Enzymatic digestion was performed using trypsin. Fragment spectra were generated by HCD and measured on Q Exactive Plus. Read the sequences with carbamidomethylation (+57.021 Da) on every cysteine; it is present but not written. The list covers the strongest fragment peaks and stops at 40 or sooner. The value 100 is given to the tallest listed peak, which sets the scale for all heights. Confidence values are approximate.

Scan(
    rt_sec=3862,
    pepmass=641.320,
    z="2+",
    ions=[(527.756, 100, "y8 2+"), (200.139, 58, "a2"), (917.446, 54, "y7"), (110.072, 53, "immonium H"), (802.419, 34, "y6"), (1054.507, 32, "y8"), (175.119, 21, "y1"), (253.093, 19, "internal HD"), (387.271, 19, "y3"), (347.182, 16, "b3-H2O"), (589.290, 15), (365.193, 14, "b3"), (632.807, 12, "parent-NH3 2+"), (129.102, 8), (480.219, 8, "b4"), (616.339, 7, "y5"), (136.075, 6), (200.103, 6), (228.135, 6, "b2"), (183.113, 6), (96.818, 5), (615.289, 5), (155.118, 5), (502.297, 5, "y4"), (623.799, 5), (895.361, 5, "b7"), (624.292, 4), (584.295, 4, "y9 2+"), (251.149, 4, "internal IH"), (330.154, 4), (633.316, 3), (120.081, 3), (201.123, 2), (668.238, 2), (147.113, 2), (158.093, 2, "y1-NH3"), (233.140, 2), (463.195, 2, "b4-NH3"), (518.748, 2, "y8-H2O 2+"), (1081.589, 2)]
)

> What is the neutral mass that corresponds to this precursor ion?
With 1.00728 as the proton mass, (m/z − 1.00728) × 2 = 1280.625 Da.

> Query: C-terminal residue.
It is arginine (R).

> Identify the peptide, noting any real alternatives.
NIHDWNDLVR
Est. probability: 99%

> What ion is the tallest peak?
You are looking at y8 2+ at m/z 527.756, which corresponds to the last 8 residues (HDWNDLVR), charge 2+.

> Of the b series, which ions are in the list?
b2, b3, b4 and b7.

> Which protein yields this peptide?
Thiosulfate-binding protein (cysP, P16700), residues 133 to 142.